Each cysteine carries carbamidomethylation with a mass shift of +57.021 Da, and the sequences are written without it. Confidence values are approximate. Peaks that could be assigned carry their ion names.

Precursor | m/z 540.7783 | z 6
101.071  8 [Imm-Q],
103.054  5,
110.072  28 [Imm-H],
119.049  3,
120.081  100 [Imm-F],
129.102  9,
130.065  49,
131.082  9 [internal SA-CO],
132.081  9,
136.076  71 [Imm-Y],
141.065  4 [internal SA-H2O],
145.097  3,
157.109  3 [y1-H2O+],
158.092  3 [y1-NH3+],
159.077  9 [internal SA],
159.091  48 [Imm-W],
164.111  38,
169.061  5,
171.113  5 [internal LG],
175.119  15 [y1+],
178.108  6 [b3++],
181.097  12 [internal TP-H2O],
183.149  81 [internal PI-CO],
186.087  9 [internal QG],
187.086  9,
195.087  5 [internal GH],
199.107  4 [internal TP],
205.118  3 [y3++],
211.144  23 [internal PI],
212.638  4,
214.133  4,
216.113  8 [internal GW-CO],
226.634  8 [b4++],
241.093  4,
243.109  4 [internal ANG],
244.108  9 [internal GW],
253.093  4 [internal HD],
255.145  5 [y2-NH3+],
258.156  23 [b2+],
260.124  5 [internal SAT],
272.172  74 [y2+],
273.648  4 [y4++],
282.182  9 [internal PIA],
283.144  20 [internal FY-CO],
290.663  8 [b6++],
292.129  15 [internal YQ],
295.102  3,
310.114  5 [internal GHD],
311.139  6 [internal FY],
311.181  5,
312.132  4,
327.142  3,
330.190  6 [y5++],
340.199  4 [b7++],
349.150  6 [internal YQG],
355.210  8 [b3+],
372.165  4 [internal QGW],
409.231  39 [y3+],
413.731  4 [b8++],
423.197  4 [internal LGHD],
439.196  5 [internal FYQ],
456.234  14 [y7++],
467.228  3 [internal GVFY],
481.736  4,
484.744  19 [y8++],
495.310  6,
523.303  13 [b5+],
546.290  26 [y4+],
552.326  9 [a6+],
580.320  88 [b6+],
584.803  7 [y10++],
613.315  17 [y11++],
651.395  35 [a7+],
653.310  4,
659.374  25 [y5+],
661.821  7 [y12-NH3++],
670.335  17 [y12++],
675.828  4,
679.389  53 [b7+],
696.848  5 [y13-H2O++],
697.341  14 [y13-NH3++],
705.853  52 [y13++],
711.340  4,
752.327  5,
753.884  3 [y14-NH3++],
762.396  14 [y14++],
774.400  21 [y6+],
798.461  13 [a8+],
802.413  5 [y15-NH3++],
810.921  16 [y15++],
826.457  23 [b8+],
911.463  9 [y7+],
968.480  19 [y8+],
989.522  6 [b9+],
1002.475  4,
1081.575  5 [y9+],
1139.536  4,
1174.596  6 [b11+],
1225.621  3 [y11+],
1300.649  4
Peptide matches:
- RTPPAGVFYQGWSATPIANGSLGHDIHHPR [very high, 99%]
Molecular formula: C146H215N45O40; Calculated monoisotopic mass: 3238.6173 Da; Error: +2.7 ppm; Matched intensity: 87%; Bond coverage: 24 of 29; Measured neutral mass: 3238.626 Da

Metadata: Digestion was done with trypsin. Tandem mass spectra were obtained on Q Exactive by means of HCD fragmentation.